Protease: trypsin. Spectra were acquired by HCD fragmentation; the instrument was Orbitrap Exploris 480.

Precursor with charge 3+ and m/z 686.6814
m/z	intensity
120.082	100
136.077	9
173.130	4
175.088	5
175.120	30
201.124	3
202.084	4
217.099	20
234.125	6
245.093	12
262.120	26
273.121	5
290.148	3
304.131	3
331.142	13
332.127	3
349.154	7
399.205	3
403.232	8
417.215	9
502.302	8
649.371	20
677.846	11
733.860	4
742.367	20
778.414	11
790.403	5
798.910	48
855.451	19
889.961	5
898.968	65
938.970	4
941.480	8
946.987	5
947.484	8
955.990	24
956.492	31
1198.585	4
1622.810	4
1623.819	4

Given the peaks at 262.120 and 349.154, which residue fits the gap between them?
The gap amounts to 87.034; the matching residue is serine (S) at residue mass 87.032.

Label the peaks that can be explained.
120.08 = imm F, 898.97 = y14^2+, 798.91 = y12^2+, 956.49 = y15^2+ 13C, 175.12 = y1, 262.12 = b2, 955.99 = y15^2+, 742.37 = y11^2+, 649.37 = y5, 855.45 = y13^2+, 331.14 = b3-H2O, 245.09 = b2-NH3, 677.85 = y10^2+, 778.41 = y6, 136.08 = imm Y, 947.48 = y15-NH3^2+, 502.30 = y4, 403.23 = y3, 941.48 = y7, 349.15 = b3, 234.13 = a2, 889.96 = y14-H2O^2+, 273.12 = y2-NH3, 790.40 = y12-NH3^2+, 946.99 = y15-H2O^2+, 733.86 = y11-NH3^2+, 1198.59 = y9, 173.13 = int SL-CO, 202.08 = int NS, 201.12 = int SL, 290.15 = y2, 332.13 = b3-NH3

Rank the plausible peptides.
FNSLLEREQYEFVLDR, 99%

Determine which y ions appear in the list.
y1, y2, y3, y4, y5, y6, y7, y9, y10, y11, y12, y13, y14 and y15.

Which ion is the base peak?
The ion observed at m/z 120.082 is imm F. It represents the immonium ion of phenylalanine.

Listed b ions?
b2 and b3.

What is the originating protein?
28S ribosomal protein S22, mitochondrial (LOC113491756, A0A7E5V8U9), residues 197 to 212.